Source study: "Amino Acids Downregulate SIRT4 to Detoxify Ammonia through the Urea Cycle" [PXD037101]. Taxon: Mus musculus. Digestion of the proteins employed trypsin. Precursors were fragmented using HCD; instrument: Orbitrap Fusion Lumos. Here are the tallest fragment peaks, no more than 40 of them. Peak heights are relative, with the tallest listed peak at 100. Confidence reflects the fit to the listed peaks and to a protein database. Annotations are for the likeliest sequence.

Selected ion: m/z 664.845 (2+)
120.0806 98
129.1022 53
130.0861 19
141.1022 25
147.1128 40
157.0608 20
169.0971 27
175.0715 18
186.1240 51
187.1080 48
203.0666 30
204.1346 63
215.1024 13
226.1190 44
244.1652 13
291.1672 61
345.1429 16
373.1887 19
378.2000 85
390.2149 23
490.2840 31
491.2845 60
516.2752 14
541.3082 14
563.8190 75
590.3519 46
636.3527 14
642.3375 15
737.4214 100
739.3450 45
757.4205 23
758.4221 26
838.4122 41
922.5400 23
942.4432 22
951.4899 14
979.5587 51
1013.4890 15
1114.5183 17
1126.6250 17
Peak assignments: 147.1128 [y1+ +K], 204.1346 [y2+ +G], 291.1672 [y3+ +S], 378.2000 [y4+ +S], 491.2845 [y5+ +L], 590.3519 [y6+ +V], 737.4214 [y7+ +F], 922.5400 [y8+ +K[+57.0215]], 979.5587 [y9+ +G], 490.2840 [y9++], 1126.6250 [y10+ +F], 563.8190 [y10++], 203.0666 [b2+ +SD], 739.3450 [b6+], 838.4122 [b7+ +V], 951.4899 [b8+ +L], 129.1022 [y1-H2O+], 130.0861 [y1-NH3+], 186.1240 [y2-H2O+], 187.1080 [y2-NH3+], 175.0715 [a2+], 390.2149 [int. FGK[+57.0215]], 120.0806 [imm F]
Top hit: SDFGK[+57.0215]FVLSSGK - 90%
Molecular formula: C60H93N15O19 | Backbone bonds with an ion: 10 of 11 | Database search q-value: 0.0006 | Taxon: Mus musculus | Precursor neutral mass: 1327.675 Da | Order taken from the database: S1-D2